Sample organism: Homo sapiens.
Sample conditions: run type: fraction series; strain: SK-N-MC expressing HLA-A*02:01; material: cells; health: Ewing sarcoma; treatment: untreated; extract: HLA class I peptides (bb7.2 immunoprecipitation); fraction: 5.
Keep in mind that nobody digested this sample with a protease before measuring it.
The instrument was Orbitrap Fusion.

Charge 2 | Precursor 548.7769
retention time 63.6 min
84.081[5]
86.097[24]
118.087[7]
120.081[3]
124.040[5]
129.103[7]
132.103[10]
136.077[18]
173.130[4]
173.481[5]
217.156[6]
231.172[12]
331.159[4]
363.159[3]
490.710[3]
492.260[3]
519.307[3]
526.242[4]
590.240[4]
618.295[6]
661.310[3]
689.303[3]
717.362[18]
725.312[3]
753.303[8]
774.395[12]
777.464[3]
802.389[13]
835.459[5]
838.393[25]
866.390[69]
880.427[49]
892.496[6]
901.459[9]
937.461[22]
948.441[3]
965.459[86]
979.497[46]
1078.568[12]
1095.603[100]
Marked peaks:
132.103 y1 +L
231.172 y2 +V
777.464 y6
892.496 y7 +D
590.240 b5
753.303 b6 +Y
866.390 b7 +L
965.459 b8 +V
526.242 b5-CH4SO
689.303 b6-CH4SO
802.389 b7-CH4SO
901.459 b8-CH4SO
948.441 b8-NH3
725.312 a6
838.393 a7
937.461 a8
86.097 immonium L/I
136.077 immonium Y
Assignment: GM[Oxidation]DNRYLVL
Conf.: very strong
Modifications: oxidation on M2; Calculated mass: 1095.5383 Da; Precursor error: +0.9 ppm; Bonds covered: 6 of 8; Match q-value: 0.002; Taxon: Homo sapiens; Precursor neutral mass: 1095.539 Da